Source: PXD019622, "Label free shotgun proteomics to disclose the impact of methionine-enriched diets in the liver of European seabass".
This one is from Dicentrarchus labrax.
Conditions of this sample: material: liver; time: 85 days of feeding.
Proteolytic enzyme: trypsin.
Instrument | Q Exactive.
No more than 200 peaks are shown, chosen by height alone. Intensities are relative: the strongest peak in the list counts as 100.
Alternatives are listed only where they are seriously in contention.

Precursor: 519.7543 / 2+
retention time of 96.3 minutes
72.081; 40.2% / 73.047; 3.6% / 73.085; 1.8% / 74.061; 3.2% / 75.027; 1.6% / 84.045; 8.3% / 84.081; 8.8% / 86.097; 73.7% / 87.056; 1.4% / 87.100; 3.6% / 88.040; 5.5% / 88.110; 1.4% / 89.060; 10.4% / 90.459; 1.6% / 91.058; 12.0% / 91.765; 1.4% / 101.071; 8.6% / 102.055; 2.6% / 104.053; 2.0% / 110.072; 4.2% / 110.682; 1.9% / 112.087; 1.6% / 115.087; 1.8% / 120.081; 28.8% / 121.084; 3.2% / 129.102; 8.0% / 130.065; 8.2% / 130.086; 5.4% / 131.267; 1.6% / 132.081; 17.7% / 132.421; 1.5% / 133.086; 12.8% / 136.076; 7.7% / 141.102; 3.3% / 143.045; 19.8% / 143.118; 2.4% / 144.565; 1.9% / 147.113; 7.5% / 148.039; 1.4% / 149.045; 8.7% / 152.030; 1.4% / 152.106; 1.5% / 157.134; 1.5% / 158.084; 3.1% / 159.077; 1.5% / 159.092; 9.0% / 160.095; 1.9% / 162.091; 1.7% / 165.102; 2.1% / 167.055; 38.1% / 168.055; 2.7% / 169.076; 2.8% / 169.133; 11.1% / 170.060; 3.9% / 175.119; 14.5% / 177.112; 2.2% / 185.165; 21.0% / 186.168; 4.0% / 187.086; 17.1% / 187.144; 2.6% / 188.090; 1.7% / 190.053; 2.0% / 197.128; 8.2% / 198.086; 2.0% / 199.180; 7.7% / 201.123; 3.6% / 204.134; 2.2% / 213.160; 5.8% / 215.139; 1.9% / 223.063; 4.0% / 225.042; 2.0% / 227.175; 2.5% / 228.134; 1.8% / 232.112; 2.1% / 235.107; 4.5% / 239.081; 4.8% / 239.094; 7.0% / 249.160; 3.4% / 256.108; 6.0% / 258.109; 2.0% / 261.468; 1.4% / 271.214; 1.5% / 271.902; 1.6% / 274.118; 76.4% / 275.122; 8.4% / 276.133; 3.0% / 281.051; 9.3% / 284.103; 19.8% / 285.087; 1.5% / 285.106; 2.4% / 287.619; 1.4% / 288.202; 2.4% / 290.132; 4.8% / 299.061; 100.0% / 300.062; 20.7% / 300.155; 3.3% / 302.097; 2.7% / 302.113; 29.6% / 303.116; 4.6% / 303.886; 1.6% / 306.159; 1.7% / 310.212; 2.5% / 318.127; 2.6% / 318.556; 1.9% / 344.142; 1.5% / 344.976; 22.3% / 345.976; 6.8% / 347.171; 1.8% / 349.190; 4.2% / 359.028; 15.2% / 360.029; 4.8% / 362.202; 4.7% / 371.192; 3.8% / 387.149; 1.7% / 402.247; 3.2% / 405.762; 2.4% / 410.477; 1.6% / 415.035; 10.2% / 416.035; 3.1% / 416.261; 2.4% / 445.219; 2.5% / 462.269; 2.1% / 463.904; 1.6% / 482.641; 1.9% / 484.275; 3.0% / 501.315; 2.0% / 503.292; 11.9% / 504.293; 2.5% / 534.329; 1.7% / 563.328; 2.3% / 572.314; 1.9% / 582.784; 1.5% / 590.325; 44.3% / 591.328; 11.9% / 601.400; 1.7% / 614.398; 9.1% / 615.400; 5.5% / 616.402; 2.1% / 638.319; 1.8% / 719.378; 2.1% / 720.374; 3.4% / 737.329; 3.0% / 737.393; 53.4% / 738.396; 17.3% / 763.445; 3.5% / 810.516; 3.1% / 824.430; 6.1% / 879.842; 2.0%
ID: DWFSSQLR
Certainty: 0.99
Modifications: none; Formula: C47H67N13O14; Monoisotopic mass: 1037.4930 Da; Mass error: +1.0 ppm; Explained intensity: 39%; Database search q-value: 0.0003; From protein: Myogenesis-regulating glycosidase (myorg, E6ZG31); Location: 411-418
Fragment annotation: 84.045: immonium Q-NH3, 86.097: immonium L/I, 87.100: immonium L/I 13C, 88.040: a1, 101.071: immonium Q, 112.087: immonium R-NH3, 120.081: immonium F, 121.084: immonium F 13C, 159.092: immonium W, 160.095: immonium W 13C, 175.119: y1, 274.118: a2, 275.122: a2 13C, 284.103: b2-H2O, 285.106: b2-H2O 13C, 288.202: y2, 302.113: b2, 303.116: b2 13C, 416.261: y3, 503.292: y4, 504.293: y4 13C, 572.314: y5-H2O, 590.325: y5, 591.328: y5 13C, 719.378: y6-H2O, 737.393: y6, 738.396: y6 13C
Probable second peptide in the scan: IADAIVQAADEVSAGK (3+, m/z 519.94): 147.113: y1, 204.134: y2, 300.155: b3, 362.202: y4, 371.192: b4, 484.275: b5